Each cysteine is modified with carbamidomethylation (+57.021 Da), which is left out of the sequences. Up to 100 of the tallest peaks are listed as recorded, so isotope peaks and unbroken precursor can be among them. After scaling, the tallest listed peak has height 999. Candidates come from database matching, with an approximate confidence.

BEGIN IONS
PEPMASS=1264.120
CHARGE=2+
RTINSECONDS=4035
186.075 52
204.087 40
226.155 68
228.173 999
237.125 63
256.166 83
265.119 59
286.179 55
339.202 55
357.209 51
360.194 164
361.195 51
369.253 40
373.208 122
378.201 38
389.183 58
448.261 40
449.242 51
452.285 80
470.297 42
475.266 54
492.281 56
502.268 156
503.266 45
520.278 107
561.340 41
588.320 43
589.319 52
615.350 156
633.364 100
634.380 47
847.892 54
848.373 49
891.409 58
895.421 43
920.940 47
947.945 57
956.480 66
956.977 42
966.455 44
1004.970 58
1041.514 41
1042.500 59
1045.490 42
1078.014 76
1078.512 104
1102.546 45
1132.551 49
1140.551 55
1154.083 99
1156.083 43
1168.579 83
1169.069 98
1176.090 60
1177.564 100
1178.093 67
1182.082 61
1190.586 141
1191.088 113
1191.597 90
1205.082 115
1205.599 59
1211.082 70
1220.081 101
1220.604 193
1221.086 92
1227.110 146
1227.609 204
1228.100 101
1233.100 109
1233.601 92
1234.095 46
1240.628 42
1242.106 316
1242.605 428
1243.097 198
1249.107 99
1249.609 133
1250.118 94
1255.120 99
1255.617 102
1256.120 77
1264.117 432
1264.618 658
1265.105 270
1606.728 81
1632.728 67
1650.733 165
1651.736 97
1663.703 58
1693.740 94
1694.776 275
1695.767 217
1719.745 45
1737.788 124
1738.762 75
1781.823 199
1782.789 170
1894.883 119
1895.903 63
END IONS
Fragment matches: nothing assigned
ID: no reliable match

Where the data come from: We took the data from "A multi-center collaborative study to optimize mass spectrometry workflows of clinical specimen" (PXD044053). Organism: Homo sapiens. Proteolysis was carried out with trypsin. The experiment used HCD for fragmentation.